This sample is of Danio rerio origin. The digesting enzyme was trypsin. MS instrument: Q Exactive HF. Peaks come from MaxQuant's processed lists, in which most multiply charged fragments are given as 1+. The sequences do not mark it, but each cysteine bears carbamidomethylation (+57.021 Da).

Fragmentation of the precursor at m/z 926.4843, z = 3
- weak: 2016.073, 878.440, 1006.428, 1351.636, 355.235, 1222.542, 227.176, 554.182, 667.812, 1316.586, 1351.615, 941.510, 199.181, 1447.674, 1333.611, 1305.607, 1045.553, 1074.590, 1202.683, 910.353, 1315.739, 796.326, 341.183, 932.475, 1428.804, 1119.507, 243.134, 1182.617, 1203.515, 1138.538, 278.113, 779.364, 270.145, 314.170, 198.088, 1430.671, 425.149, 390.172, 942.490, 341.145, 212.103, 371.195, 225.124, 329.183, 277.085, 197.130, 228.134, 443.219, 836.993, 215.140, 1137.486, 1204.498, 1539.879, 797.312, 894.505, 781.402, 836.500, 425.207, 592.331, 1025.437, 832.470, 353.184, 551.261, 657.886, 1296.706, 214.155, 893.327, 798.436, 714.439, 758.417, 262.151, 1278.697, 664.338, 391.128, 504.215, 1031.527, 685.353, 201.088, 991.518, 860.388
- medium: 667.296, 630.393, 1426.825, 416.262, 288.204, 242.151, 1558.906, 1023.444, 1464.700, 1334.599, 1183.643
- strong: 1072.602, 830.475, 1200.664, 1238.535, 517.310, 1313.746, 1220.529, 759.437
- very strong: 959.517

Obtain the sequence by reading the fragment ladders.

The neutral mass calculated from the precursor m/z 926.4843 and charge 3+ is 2776.431 Da.

y series, read from the C-terminus, starting from water plus a proton (19.018):
y2 288.204: +269.186 = perhaps L/I + R (order unknown)
y3 416.262: +128.058 = Q
y4 517.310: +101.048 = T
y5 630.393: +113.083 = L/I
y6 759.437: +129.044 = E
y7 830.475: +71.038 = A
y8 959.517: +129.042 = E
y9 1072.602: +113.085 = L/I
y10 1200.664: +128.062 = Q
y11 1313.746: +113.082 = L/I
y12 1426.825: +113.079 = L/I
From the last y ion up to MH+: 1350.61 = residues left unassigned

Start at 1.007 (a proton) and follow the b series from the N-terminus:
b2 278.113: +277.106 = perhaps N + Y (order unknown)
b3 425.149: +147.036 = M(+15.99)
b(n) 796.326: +371.177 = residues left unassigned
b(n) 910.353: +114.027 = N
b(n) 1023.444: +113.091 = L/I
b(n) 1137.486: +114.042 = N
b(n) 1238.535: +101.049 = T
b(n) 1351.615: +113.080 = L/I
b(n) 1464.700: +113.085 = L/I

Putting the steps together: [277.106]M(+15.99)[371.177]NLNTLLLQLEAELTQ[269.186]. This is not a full sequence. L is written for L/I.

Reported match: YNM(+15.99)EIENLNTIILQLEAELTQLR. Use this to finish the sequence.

Gap 277.106 -> YN (277.106)
Gap 371.177 -> EIE (371.169)
Gap 269.186 -> LR (269.185)
Total: 2776.432 Da calculated, 2776.431 Da from the precursor.

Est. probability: 99%
Peak assignments:
197.130 → TI-H2O internal
199.181 → II-CO internal
201.088 → EA internal
214.155 → LQ-CO internal
215.140 → TI internal
225.124 → EI-H2O internal
227.176 → II internal
228.134 → NL internal
242.151 → LQ internal
243.134 → EI internal
277.085 → M(+15.99)E internal
278.113 → b2
288.204 → y2
314.170 → LEA internal
329.183 → LNT internal
353.184 → QLE-H2O internal
355.235 → ILQ internal
371.195 → QLE internal
390.172 → M(+15.99)EI internal
391.128 → NM(+15.99)E internal
416.262 → y3
425.149 → b3
504.215 → NM(+15.99)EI internal
517.310 → y4
630.393 → y5
759.437 → y6
796.326 → b6
830.475 → y7
893.327 → b7-NH3
910.353 → b7
941.510 → y8-H2O
942.490 → y8-NH3
959.517 → y8
1006.428 → b8-NH3
1023.444 → b8
1072.602 → y9
1137.486 → b9
1183.643 → y10-NH3
1200.664 → y10
1220.529 → b10-H2O
1238.535 → b10
1296.706 → y11-NH3
1313.746 → y11
1333.611 → b11-H2O
1334.599 → b11-NH3
1351.615 → b11
1426.825 → y12
1447.674 → b12-NH3
1464.700 → b12